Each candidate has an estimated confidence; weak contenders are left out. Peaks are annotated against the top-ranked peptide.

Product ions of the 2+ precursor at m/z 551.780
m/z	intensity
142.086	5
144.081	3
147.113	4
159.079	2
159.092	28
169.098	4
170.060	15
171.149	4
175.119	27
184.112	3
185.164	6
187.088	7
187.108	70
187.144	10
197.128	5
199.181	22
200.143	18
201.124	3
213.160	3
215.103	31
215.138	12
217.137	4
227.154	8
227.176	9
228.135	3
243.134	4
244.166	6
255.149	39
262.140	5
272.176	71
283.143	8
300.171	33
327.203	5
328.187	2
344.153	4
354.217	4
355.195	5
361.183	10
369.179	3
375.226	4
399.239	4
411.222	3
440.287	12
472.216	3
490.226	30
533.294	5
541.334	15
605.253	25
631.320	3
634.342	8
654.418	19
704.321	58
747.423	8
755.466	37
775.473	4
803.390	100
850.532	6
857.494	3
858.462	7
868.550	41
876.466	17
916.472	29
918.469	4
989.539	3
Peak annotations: W immonium = 159.09; y1 = 175.12; internal LV-28 = 185.16; internal VD-28 = 187.11; internal LV = 213.16; internal VD = 215.10; a2 = 272.18; b2 = 300.17; y3-17 = 344.15; y3 = 361.18; b3 = 399.24; y4-18 = 472.22; y4 = 490.23; y5 = 605.25; y6 = 704.32; y7 = 803.39; y8 = 916.47
Ranked matches:
  WLVVDEADR [99%]
Explained intensity: 56% | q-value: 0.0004 | Organism: Rattus norvegicus | Measured neutral mass: 1101.545 Da

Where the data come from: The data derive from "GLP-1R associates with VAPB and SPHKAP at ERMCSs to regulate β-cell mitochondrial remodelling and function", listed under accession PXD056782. Sampled organism(s): Rattus norvegicus. Sample conditions: material: beta cell line (insulinoma cells); extract: anti-FLAG co-immunoprecipitate, on-bead tryptic digest. Digestion enzyme: trypsin. Fragmentation by HCD; spectra measured on Q Exactive.